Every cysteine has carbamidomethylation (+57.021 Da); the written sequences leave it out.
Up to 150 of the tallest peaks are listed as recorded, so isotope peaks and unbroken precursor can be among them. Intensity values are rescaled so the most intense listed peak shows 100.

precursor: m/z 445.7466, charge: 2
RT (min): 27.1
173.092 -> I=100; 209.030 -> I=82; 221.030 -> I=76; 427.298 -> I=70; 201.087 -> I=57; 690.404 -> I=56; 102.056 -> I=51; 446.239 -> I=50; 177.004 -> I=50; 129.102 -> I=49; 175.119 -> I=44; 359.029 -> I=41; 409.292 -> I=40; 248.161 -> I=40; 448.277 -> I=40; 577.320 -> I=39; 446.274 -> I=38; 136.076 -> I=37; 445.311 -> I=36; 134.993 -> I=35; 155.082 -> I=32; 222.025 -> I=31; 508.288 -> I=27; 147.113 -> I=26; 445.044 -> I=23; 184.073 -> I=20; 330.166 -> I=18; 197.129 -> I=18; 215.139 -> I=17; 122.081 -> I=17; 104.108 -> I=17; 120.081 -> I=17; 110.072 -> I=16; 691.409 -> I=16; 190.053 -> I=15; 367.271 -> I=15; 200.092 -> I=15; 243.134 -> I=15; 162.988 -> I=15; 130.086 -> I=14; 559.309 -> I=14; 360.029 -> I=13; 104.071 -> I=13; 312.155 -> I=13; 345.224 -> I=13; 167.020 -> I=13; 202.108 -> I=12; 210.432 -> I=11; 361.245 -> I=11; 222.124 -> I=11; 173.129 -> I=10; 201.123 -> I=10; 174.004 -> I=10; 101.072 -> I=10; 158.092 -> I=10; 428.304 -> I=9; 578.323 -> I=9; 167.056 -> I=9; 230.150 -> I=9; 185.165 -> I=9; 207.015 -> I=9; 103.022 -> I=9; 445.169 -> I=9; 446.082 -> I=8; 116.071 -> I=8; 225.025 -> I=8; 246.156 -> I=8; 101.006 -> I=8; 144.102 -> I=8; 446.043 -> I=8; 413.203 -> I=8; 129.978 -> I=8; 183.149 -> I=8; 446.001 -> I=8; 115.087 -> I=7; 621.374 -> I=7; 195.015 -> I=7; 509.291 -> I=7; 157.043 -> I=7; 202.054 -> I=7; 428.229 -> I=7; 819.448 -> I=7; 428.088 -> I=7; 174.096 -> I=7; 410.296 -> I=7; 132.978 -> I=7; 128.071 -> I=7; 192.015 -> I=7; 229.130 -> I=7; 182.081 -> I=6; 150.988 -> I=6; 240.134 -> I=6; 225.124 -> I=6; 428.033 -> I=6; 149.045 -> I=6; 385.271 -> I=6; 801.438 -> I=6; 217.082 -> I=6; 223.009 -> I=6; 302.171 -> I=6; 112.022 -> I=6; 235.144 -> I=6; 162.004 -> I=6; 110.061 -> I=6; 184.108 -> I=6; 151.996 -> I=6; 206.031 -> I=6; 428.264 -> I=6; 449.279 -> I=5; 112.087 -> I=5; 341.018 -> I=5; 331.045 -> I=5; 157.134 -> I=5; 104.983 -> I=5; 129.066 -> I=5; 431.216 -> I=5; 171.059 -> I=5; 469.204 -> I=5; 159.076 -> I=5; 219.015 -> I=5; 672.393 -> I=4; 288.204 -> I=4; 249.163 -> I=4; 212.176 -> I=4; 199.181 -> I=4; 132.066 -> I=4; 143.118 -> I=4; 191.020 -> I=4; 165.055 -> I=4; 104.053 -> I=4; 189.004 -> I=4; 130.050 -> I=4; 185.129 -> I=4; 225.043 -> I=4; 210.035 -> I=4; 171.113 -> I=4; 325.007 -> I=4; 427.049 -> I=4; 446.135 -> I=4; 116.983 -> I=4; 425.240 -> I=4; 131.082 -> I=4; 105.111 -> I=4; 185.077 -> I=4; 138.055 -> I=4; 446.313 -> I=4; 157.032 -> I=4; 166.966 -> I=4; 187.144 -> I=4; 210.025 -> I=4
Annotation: 102.06 immonium E, 129.10 y1-H2O, 130.09 y1-NH3, 147.11 y1, 173.09 a2, 174.10 a2 isotope, 201.09 b2, 230.15 y2-H2O, 248.16 y2, 249.16 y2 isotope, 302.17 internal SLT, 312.16 internal IES-H2O, 330.17 internal IES, 361.25 y3, 431.22 internal ESLT, 448.28 y4, 449.28 y4 isotope, 559.31 y5-H2O, 577.32 y5, 578.32 y5 isotope, 672.39 y6-H2O, 690.40 y6, 691.41 y6 isotope, 801.44 y7-H2O, 819.45 y7
Candidate: AEIESLTK
Estimated confidence: firm
Modifications: none
Elemental formula: C38H67N9O15
Calculated monoisotopic mass: 889.4757 Da
Precursor error: +3.3 ppm
Bond coverage: 7 of 7
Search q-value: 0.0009
Observed mass: 889.479 Da
Order not fixed by the main ion series: none

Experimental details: Origin (species): Macrostomum lignano. The sample: strain: DV1. The proteins had been digested by trypsin. Acquisition details: instrument Q Exactive, fragmentation HCD.